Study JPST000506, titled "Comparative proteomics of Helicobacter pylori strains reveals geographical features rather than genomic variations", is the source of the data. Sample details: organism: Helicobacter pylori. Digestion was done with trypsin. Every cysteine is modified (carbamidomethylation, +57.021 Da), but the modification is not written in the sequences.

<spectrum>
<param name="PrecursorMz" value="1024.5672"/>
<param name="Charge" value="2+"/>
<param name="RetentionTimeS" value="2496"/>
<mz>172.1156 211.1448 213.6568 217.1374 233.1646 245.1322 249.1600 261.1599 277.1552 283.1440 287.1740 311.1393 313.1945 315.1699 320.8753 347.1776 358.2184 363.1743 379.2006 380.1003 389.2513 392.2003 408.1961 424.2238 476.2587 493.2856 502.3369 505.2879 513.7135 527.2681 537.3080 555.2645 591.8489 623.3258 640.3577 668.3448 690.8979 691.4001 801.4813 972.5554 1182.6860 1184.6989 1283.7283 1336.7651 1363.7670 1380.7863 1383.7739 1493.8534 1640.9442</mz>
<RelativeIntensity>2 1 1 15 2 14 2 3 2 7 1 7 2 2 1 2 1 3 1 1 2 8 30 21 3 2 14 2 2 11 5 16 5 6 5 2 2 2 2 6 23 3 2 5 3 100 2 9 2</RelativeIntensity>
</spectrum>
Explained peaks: 389.25 y3 +TLR; 502.34 y4 +I; 801.48 y7 +LAD; 972.56 y9 +GN; 1182.69 y11 +PI; 591.85 y11++; 1283.73 y12 +T; 1380.79 y13 +P; 690.90 y13++; 1493.85 y14 +L; 1640.94 y15 +F; 245.13 b2 +ML; 408.20 b3 +Y; 555.26 b4 +F; 668.34 b5 +L; 1363.77 y13-NH3; 217.14 a2; 527.27 a4; 640.36 a5; 211.14 internal-LP; 233.16 internal-FL-CO; 249.16 internal-LY-CO; 261.16 internal-FL; 277.16 internal-LY; 283.14 internal-YF-CO; 311.14 internal-YF; 424.22 internal-LYF; 537.31 internal-LYFL; 691.40 y13++ isotope
Proposed peptides:
1) MLYFLPTPIGNLADITLR	0.99
Modifications: none | Molecular formula: C96H154N22O25S | Monoisotopic mass: 2047.1176 Da | Mass error: +1.1 ppm | Bond coverage: 10 of 17 | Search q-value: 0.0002 | Source protein: Ribosomal RNA small subunit methyltransferase I (rsmI, P56204) | Protein's organism: Helicobacter pylori | Order not shown by the fragments: M1-L2, P8-I9, G10-N11, L12-D14, T16-R18